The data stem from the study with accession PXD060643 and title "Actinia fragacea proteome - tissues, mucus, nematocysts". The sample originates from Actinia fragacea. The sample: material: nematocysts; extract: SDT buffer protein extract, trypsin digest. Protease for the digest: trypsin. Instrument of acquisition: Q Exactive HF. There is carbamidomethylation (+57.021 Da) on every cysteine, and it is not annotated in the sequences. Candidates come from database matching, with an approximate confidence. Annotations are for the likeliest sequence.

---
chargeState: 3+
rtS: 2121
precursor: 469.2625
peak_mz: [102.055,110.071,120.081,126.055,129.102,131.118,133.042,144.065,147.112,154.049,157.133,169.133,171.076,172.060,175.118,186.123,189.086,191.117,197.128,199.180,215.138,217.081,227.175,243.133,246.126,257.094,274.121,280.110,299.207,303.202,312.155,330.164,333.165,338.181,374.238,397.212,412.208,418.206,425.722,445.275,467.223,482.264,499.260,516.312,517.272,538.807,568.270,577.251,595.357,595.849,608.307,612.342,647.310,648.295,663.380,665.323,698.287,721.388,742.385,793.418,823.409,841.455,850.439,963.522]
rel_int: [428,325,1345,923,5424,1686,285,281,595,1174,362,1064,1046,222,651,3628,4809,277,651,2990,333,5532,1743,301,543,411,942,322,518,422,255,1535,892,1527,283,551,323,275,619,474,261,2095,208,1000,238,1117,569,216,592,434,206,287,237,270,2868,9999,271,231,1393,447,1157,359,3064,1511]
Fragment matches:
- 665.323: y5
- 217.081: b2
- 189.086: a2
- 186.123: internal GK
- 850.439: y7
- 199.180: internal LL-CO
- 482.264: y8 2+
- 227.175: internal LL
- 330.164: b3
- 338.181: y2
- 963.522: y8
- 538.807: y9 2+
- 333.165: y5 2+
- 175.118: y1
- 425.722: y7 2+
- 568.270: y4
- 397.212: y6 2+
- 299.207: internal LGK
- 793.418: y6
- 102.055: E immonium
- 215.138: internal EL-CO
- 243.133: internal EL
- 648.295: y5-NH3
- 467.223: y3
- 312.155: b3-H2O
- 647.310: y5-H2O
Candidate: SELLLGKPTEYR
Certainty: almost certain, 99%
Modified residues: none; Monoisotopic mass: 1404.7613 Da; Mass error: +3.1 ppm; Share of listed intensity explained: 61%; Bond coverage: 10 of 11; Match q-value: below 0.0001